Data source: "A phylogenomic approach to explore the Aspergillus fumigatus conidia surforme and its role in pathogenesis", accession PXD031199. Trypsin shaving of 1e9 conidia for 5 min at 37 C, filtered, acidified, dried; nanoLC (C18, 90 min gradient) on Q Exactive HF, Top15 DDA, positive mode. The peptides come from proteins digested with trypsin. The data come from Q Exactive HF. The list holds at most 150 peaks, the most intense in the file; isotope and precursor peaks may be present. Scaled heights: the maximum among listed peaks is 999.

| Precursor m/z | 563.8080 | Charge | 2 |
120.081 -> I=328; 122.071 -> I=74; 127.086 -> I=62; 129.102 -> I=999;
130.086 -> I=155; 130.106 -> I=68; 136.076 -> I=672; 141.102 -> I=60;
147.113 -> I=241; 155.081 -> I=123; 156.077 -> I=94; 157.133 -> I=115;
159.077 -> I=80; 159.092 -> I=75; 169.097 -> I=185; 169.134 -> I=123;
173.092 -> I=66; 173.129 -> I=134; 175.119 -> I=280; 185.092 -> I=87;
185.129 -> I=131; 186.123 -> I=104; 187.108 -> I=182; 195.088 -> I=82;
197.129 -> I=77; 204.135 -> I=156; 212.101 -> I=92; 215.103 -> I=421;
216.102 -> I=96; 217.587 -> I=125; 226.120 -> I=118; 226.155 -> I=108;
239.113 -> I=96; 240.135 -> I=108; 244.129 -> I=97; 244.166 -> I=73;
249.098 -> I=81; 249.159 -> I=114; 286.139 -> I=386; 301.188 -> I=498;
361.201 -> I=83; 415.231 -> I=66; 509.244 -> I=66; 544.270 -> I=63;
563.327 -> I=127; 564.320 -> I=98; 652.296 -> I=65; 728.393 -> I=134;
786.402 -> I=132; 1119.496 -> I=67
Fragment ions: 147.113 y1 | 204.135 y2 | 301.188 y3 | 415.231 y4 | 544.270 y5 | 728.393 y7 | 215.103 b2 | 286.139 b3 | 129.102 y1-H2O | 130.086 y1-NH3 | 186.123 y2-H2O | 187.108 a2 | 130.106 y1-H2O isotope
ID: VDAIIAENPGK (99%)
Molecular formula: C49H83N13O17 | Calculated mass: 1125.6030 Da | Precursor error: -1.4 ppm | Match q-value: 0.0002 | Residues whose order the peaks leave open: V1-D2, I5-A6